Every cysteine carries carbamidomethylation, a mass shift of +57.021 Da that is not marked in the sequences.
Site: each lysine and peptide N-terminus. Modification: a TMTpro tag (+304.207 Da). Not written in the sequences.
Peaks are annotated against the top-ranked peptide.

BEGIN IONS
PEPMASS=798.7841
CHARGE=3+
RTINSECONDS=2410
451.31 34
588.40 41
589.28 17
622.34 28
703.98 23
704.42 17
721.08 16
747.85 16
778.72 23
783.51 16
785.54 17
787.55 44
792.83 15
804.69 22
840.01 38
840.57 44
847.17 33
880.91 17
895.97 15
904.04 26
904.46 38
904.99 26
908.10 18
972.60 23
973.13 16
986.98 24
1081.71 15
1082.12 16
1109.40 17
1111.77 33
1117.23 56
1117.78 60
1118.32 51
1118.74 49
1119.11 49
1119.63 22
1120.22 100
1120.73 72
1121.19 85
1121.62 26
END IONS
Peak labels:
- 787.55: y4
- 588.40: y2
- 904.46: b10^2
- 840.01: b9^2
- 451.31: y1
- 622.34: b5^2
- 972.60: b11^2
- 703.98: b6^2
- 804.69: b8^2
- 589.28: y2+i
- 747.85: b7^2
- 792.83: parent-H2O^3
Likeliest peptide: KSQQYYSNAQHK
How sure: very strong
Modifications: only the fixed ones; Elemental formula: C88[13C]21H171N23[15N]6O30; Theoretical neutral mass: 2393.3273 Da; Mass error: +1.3 ppm; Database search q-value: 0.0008; Order not fixed by the main ion series: K1-Y5

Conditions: Species: Macaca mulatta. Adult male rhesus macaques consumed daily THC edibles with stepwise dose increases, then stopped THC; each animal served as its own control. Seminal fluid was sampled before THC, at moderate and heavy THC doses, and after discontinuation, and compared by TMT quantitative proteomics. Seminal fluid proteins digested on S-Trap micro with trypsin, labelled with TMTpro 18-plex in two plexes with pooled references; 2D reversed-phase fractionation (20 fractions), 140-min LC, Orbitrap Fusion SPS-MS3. Sample details: run type: fraction series; material: seminal fluid; mixed conditions: pre-THC, moderate THC, heavy THC and post-discontinuation samples plus pooled reference. Digestion: trypsin. These spectra were measured on Orbitrap Fusion. Low-resolution MS/MS; allow 0.5 m/z on fragment masses.